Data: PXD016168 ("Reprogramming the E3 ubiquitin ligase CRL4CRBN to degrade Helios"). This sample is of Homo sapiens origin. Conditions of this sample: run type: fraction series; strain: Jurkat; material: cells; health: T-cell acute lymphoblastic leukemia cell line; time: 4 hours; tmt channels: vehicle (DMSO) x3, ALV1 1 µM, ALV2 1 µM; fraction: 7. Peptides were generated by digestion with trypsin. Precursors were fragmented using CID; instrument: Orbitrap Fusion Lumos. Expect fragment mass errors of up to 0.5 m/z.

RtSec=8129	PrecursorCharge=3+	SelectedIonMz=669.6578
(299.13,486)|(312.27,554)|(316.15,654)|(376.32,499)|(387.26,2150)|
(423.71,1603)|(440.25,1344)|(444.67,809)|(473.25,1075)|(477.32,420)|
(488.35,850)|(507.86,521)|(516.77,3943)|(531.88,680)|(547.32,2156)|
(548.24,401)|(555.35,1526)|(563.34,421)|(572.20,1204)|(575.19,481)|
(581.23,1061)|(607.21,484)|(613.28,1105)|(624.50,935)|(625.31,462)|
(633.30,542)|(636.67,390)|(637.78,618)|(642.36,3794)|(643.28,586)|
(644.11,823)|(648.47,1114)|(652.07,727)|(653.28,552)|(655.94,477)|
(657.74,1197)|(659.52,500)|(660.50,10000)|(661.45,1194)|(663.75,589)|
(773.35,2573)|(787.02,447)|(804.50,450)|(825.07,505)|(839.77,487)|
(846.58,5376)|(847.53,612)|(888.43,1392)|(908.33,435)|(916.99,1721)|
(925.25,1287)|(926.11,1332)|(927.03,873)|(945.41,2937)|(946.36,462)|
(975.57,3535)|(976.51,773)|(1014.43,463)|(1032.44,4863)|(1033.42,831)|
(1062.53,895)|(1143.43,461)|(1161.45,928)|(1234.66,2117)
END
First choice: (+229.16)-VFALWESGDMSDQHR - 0.99
Molecular formula: C85[13C]4H132N23[15N]O27S
Explained intensity: 73%
Cleavages seen: 12 of 14
Protein's organism: Homo sapiens
Precursor neutral mass: 2005.952 Da
Annotation: 312.27: y2+; 440.25: y3+; 555.35: y4+; 642.36: y5+; 773.35: y6+; 387.26: y6++; 888.43: y7+; 444.67: y7++; 945.41: y8+; 473.25: y8++; 1032.44: y9+; 516.77: y9++; 1161.45: y10+; 581.23: y10++; 547.32: b3+; 660.50: b4+; 846.58: b5+; 975.57: b6+; 1062.53: b7+; 531.88: b7++; 1234.66: b9+; 916.99: b14++; 1014.43: y9-H2O+; 507.86: y9-H2O++; 1143.43: y10-H2O+; 548.24: b3+ 13C; 643.28: y5+ 13C; 661.45: b4+ 13C; 847.53: b5+ 13C; 946.36: y8+ 13C; 976.51: b6+ 13C; 1033.42: y9+ 13C